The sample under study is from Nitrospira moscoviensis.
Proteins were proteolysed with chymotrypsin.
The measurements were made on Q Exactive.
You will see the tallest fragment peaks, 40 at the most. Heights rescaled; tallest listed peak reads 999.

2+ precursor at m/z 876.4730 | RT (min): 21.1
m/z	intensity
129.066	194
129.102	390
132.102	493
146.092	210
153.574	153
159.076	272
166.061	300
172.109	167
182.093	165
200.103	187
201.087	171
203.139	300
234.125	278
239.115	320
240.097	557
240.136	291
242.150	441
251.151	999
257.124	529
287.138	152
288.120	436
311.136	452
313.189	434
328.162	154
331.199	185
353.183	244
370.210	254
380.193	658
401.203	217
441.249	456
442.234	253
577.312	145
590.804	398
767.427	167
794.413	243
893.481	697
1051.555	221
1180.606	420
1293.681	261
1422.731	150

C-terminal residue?
Leucine or isoleucine, L/I.

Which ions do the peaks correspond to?
y1 132.102, internal-SA 159.076, internal-QA-CO 172.109, internal-QA 200.103, internal-AE 201.087, y2 203.139, internal-IQ 242.150, b2 251.151, internal-QQ 257.124, internal-SQA 287.138, internal-SAE 288.120, y3-H2O 313.189, internal-QQA 328.162, y3 331.199, internal-IQQ 370.210, b3 380.193, internal-SAEI 401.203, y4-H2O 441.249, y4-NH3 442.234, b5-H2O 577.312, b11 2+ 590.804, b7 794.413, b8 893.481, b10 1051.555, b11 1180.606, b12 1293.681

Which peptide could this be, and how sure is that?
* IHEKSQAVSAEIQQAL | high

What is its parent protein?
DUF4398 domain-containing protein (NITMOv2_0279, A0A0K2G6Y9), residues 177 to 192.

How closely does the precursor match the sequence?
Since the calculated m/z is 876.4680, the error works out to +5.8 ppm.

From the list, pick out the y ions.
y1, y2 and y3.

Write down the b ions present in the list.
b2, b3, b7, b8, b10, b11 and b12.